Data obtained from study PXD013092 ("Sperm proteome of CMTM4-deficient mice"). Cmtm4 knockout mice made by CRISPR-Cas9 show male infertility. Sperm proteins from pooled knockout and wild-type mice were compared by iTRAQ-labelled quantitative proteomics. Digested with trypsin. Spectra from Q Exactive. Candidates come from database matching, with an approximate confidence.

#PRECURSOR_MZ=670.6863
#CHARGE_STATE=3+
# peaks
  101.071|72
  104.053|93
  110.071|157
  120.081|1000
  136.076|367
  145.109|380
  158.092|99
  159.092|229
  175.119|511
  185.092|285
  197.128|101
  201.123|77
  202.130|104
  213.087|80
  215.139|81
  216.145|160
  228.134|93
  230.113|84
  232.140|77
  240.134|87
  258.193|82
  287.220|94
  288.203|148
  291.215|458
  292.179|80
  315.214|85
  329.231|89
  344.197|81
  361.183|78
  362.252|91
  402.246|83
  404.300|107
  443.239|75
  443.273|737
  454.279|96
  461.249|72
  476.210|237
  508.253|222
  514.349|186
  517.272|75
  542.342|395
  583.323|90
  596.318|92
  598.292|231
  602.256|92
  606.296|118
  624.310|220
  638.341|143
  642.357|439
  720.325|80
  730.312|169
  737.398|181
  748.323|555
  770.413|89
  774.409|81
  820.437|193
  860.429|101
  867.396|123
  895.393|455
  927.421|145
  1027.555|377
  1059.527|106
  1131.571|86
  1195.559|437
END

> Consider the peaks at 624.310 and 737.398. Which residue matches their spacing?
The gap amounts to 113.088; the matching residue is leucine or isoleucine (L/I) at residue mass 113.084.

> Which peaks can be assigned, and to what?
{"y1": 175.119, "y5": 642.357, "intact tag": 145.109, "Imm-Y": 136.076, "b4": 624.310, "b6-H2O": 820.437, "b5": 737.398, "y2": 288.203, "b4-H2O": 606.296, "y9": 1059.527, "y1-NH3": 158.092, "Imm-M": 104.053, "a4": 596.318, "y6": 770.413, "y13+++": 517.272, "b3-H2O": 443.239, "Imm-Q": 101.071, "b3": 461.249}

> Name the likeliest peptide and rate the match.
[iTRAQ4plex]-NTTYITLGTMQPQEIR
How sure: 99%